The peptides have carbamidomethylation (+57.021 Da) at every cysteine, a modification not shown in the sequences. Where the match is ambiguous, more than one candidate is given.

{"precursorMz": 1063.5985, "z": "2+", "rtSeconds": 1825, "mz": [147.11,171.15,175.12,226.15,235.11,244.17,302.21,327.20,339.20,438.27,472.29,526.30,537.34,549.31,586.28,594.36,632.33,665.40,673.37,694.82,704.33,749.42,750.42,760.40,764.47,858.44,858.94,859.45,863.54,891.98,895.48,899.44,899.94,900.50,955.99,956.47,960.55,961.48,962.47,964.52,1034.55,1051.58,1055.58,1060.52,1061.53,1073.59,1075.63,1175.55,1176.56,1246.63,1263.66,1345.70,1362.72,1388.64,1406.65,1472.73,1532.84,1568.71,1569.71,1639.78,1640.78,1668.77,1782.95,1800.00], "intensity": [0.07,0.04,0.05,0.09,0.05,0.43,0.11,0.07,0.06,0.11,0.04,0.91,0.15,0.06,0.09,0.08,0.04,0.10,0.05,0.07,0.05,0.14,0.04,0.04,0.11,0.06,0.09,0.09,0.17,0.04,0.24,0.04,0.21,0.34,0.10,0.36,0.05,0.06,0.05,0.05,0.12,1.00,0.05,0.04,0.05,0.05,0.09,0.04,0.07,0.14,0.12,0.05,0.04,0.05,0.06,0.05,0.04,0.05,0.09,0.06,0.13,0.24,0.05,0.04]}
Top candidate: VVQPGIAVVPDPVLRPCPGR
Certainty: 90%
PTMs: only the fixed ones
Calculated mass: 2125.1830 Da
Intensity explained: 41%
Backbone bonds with an ion: 9 of 19
Precursor neutral mass: 2125.182 Da
Order not fixed by the main ion series: P4-I6, P10-D11, P12-R15, P16-G19
Assignments:
171.15 → a(2)
175.12 → y(1)
327.20 → b(3)
339.20 → int. PGIA
438.27 → int. PGIAV
537.34 → int. PGIAVV
586.28 → y(5)
594.36 → b(6)
632.33 → y(11)++
665.40 → b(7)
764.47 → b(8)
863.54 → b(9)
891.98 → y(17)-NH3++
900.50 → y(17)++
964.52 → y(18)++
1034.55 → y(9)-NH3
1051.58 → y(9)
1075.63 → b(11)
1246.63 → y(11)-NH3
1263.66 → y(11)
1345.70 → y(12)-NH3
1362.72 → y(12)
1532.84 → y(14)
1782.95 → y(17)-NH3
1800.00 → y(17)

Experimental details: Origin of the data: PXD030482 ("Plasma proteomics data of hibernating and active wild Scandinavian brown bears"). The sample comes from Ursus arctos arctos. Conditions of this sample: material: blood plasma (EDTA); extract: 50K MWCO filter permeate. Enzyme: trypsin. Acquisition details: instrument Q Exactive HF, fragmentation HCD.